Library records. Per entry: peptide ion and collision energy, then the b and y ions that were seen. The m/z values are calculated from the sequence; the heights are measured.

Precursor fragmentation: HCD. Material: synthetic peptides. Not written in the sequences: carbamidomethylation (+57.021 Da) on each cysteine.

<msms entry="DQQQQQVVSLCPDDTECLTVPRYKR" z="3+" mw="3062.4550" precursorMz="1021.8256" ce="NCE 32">
<MZ>175.1190 244.0928 303.2139 360.2192 372.1514 409.7534 460.2773 466.2773 500.2100 516.8193 596.8346 628.2686 661.3559 711.8798 719.4311 756.3271 769.3932 826.9067 855.3955 875.4330 954.4639 955.4484 1011.9904 1055.5065 1105.0406 1154.5801 1218.6041 1282.6334 1346.6627 1422.7522</MZ>
<rel>46.80 55.32 2.13 22.34 38.31 8.51 8.51 2.13 30.86 4.25 11.70 19.15 4.25 74.46 10.64 14.89 55.32 4.25 12.77 58.50 3.19 48.93 24.46 100.00 80.86 50.00 27.66 17.02 7.45 3.19</rel>
<annotation>"y1" "b2" "y2" "y5^2" "b3" "y6^2" "y7^2" "y3" "b4" "y8^2" "y9^2" "b5" "y10^2" "y11^2" "y5" "b6" "y12^2" "y13^2" "b7" "y14^2" "b8" "y15^2" "y16^2" "y17^2" "y18^2" "b10" "y20^2" "y21^2" "y22^2" "y11"</annotation>
</msms>

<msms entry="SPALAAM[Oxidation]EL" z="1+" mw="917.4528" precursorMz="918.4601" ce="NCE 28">
<MZ>185.0921 256.1292 261.1445 369.2133 408.1799 440.2504 479.2170 511.2875 550.2542 658.3229 663.3382 734.3753 787.3655 831.4280</MZ>
<rel>8.00 54.98 5.00 52.98 38.99 100.00 21.00 85.99 24.00 45.00 21.00 5.00 48.00 8.00</rel>
<annotation>"b2" "b3" "y2" "b4" "y3" "b5" "y4" "b6" "y5" "b7" "y6" "y7" "b8" "y8"</annotation>
</msms>

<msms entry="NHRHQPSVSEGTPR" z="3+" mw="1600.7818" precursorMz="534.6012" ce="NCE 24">
<MZ>252.1091 272.1717 323.6614 337.1675 385.6939 408.2102 429.2099 430.2408 465.2380 478.7441 522.2601 529.2673 545.2692 559.2834 586.7814 597.7968 646.3155 665.8160 673.3277 675.8473 744.3767 745.3839 832.4159 929.4687</MZ>
<rel>3.00 1.00 1.00 41.99 2.00 2.00 10.00 9.00 32.01 12.00 2.00 100.00 11.00 6.00 10.00 2.00 25.00 2.00 20.00 12.00 1.00 9.00 4.00 25.00</rel>
<annotation>"b2" "y2" "y6^2" "b5^2" "b6^2" "b3" "b7^2" "y4" "y9^2" "b8^2" "b9^2" "y10^2" "b4" "y5" "b10^2" "y11^2" "y6" "b12^2" "b5" "y12^2" "y13^2" "y7" "y8" "y9"</annotation>
</msms>

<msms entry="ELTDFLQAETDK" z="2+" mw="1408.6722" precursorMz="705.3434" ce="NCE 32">
<MZ>147.1128 243.1339 262.1397 344.1816 363.1874 402.7085 459.2086 476.2427 492.2300 563.2672 584.2800 606.2770 691.3257 719.3610 804.4098 951.4782 1066.5051 1167.5529 1280.6368</MZ>
<rel>15.00 52.98 20.00 7.00 54.00 2.00 10.00 4.00 38.99 100.00 2.00 7.00 85.99 2.00 100.00 56.98 50.98 81.01 1.00</rel>
<annotation>"y1" "b2" "y2" "b3" "y3" "y7^2" "b4" "y8^2" "y4" "y5" "y10^2" "b5" "y6" "b6" "y7" "y8" "y9" "y10" "y11"</annotation>
</msms>

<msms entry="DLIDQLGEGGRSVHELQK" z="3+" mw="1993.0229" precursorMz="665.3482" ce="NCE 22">
<MZ>147.1128 229.1183 342.2024 457.2293 555.8044 585.2878 620.3256 648.8364 654.3569 698.3719 705.3784 769.4077 826.9212 883.4632 884.4360 924.4659</MZ>
<rel>1.00 27.00 9.00 4.00 4.00 4.00 3.00 31.01 3.00 5.00 17.00 17.00 100.00 64.01 1.00 2.00</rel>
<annotation>"y1" "b2" "b3" "b4" "y10^2" "b5" "y11^2" "y12^2" "y5" "b6" "y13^2" "y14^2" "y15^2" "y16^2" "b8" "b17^2"</annotation>
</msms>

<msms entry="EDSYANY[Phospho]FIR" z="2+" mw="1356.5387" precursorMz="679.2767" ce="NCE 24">
<MZ>175.1190 245.0768 288.2030 332.1089 432.1942 435.2714 495.1722 513.7259 557.2419 566.2093 614.7554 678.3011 792.3440 863.3811 1026.4445 1113.4764 1228.5034</MZ>
<rel>18.99 12.00 8.00 13.00 8.00 17.00 4.00 21.00 18.01 4.00 2.00 24.00 72.02 100.00 17.00 17.00 1.00</rel>
<annotation>"y1" "b2" "y2" "b3" "y6^2" "y3" "b4" "y7^2" "y8^2" "b5" "y9^2" "y4" "y5" "y6" "y7" "y8" "y9"</annotation>
</msms>

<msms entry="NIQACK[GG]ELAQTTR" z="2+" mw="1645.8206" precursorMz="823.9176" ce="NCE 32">
<MZ>175.1190 228.1343 276.1666 356.1928 377.2143 427.2299 505.2729 576.3100 610.8062 689.3940 766.8961 818.4366 1060.5746 1220.6052 1291.6423 1419.7009</MZ>
<rel>12.00 24.00 9.00 28.00 21.00 11.00 26.00 34.01 14.00 34.01 16.00 52.00 38.99 56.98 100.00 52.00</rel>
<annotation>"y1" "b2" "y2" "b3" "y3" "b4" "y4" "y5" "y9^2" "y6" "y12^2" "y7" "y8" "y9" "y10" "y11"</annotation>
</msms>

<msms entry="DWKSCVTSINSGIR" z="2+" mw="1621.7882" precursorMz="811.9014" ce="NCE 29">
<MZ>175.1190 302.1135 430.2085 517.2405 546.2994 659.3835 661.3483 746.4155 754.3879 776.3396 847.4632 946.5316 1106.5623 1193.5942 1321.6892</MZ>
<rel>6.67 13.33 6.67 10.00 10.00 6.67 60.01 16.66 33.33 10.00 36.67 20.00 36.67 100.00 10.00</rel>
<annotation>"y1" "b2" "b3" "b4" "y5" "y6" "y12^2" "y7" "y13^2" "b6" "y8" "y9" "y10" "y11" "y12"</annotation>
</msms>

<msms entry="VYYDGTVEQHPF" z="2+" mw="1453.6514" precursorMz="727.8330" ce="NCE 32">
<MZ>166.0863 263.1390 400.1979 426.2024 528.2565 541.2293 657.2991 756.3675 857.4152 914.4366 1029.4636 1192.5270 1355.5902</MZ>
<rel>7.00 100.00 27.00 3.00 8.00 2.00 20.00 18.99 8.00 35.01 37.99 39.99 4.00</rel>
<annotation>"y1" "y2" "y3" "b3" "y4" "b4" "y5" "y6" "y7" "y8" "y9" "y10" "y11"</annotation>
</msms>